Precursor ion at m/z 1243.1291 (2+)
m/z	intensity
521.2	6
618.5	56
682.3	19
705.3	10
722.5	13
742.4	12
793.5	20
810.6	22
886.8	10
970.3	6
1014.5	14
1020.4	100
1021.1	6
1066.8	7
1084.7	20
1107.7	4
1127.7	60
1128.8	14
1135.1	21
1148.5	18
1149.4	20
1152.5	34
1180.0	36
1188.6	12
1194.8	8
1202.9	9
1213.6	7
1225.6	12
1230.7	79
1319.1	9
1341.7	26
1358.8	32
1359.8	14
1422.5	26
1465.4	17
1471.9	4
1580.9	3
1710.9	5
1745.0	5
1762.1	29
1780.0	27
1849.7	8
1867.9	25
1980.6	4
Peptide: (ac)-M(ox)QQPSQQQIQPIDSLSPFLGGK (0.99)
PTMs: acetylation on the N-terminus and oxidation on M1
Calculated monoisotopic mass: 2484.2319 Da
Mass error: +4.7 ppm
Cleavages seen: 10 of 21
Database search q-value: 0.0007
Protein match: Replication protein A subunit (Tb11.01.0870, Q384B5)
Position in protein: 1-22
Protein's organism: Trypanosoma brucei
Measured neutral mass: 2484.244 Da
Order taken from the database: Q3-Q8, P11-I12, S14-L15, F18-K22
What each peak is: y5 = 521.2; y6 = 618.5; y7 = 705.3; y10 = 1020.4; y12 = 1230.7; y13 = 1358.8; y14 = 1471.9; y20 2+ = 1084.7; y21 2+ = 1148.5; b8 = 1014.5; b9 = 1127.7; b13 = 1580.9; b16 = 1867.9; y12-NH3 = 1213.6; y13-NH3 = 1341.7; y16-NH3 = 1710.9; b16-H2O = 1849.7; b9 isotope = 1128.8; y13 isotope = 1359.8

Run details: Sample source (organism): Trypanosoma brucei. Conditions of this sample: material: cell lysate; treatment: affinity pull-down with TbUMSBP2 bait; extract: high-salt eluate, SDS-PAGE gel band, tryptic digest. Proteolytic enzyme: trypsin. The measurements used LTQ Orbitrap as the mass spectrometer and CID for fragmentation. Expect fragment mass errors of up to 0.5 m/z.